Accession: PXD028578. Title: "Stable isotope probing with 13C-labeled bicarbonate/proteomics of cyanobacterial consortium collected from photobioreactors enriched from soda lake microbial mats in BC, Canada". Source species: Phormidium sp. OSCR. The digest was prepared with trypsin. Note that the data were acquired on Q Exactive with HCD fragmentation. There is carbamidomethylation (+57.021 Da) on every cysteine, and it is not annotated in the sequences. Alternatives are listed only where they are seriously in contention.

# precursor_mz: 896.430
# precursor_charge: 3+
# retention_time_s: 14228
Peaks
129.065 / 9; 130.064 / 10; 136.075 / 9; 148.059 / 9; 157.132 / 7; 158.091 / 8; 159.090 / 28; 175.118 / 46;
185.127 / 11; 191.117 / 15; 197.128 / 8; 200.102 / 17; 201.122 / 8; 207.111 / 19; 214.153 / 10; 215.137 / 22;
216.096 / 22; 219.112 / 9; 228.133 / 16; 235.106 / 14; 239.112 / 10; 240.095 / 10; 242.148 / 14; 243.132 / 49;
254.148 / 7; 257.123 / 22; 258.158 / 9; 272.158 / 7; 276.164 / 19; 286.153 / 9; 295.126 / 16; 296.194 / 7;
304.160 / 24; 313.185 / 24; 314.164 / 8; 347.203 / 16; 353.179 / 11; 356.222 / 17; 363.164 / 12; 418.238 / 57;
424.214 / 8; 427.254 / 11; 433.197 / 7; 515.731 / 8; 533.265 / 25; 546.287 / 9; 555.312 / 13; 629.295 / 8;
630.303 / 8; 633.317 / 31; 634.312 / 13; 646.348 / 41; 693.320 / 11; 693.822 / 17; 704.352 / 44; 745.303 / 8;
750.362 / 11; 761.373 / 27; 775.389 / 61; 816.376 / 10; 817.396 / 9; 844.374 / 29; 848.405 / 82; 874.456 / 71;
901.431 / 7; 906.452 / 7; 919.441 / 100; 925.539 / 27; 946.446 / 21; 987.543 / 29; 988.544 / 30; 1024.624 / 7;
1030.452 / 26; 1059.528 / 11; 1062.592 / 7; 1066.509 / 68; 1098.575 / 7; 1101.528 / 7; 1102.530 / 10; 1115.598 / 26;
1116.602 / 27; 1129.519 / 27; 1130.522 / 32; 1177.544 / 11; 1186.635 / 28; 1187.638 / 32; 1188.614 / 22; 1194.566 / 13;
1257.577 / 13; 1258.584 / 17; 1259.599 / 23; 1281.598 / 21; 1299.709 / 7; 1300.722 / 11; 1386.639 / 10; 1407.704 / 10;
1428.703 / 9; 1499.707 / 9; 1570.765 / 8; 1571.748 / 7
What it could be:
* LELAQFDELEAFSQFASDLDAATR | 99%
PTMs: none | Calculated mass: 2686.2762 Da | Intensity explained: 40% | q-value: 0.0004
Matched peaks: [(158.091, "y_1-NH3"), (175.118, "y_1"), (215.137, "a_2"), (243.132, "b_2"), (258.158, "y_2-H2O"), (276.164, "y_2"), (313.185, "int LAQ"), (347.203, "y_3"), (363.164, "int FSQ"), (418.238, "y_4"), (427.254, "b_4"), (533.265, "y_5"), (555.312, "b_5"), (646.348, "y_6"), (750.362, "y_14 2+"), (761.373, "y_7"), (817.396, "b_7"), (848.405, "y_8"), (901.431, "y_9-H2O"), (919.441, "y_9"), (946.446, "b_8"), (1059.528, "b_9"), (1066.509, "y_10"), (1177.544, "y_11-NH3"), (1194.566, "y_11"), (1259.599, "b_11"), (1281.598, "y_12"), (1499.707, "y_14")]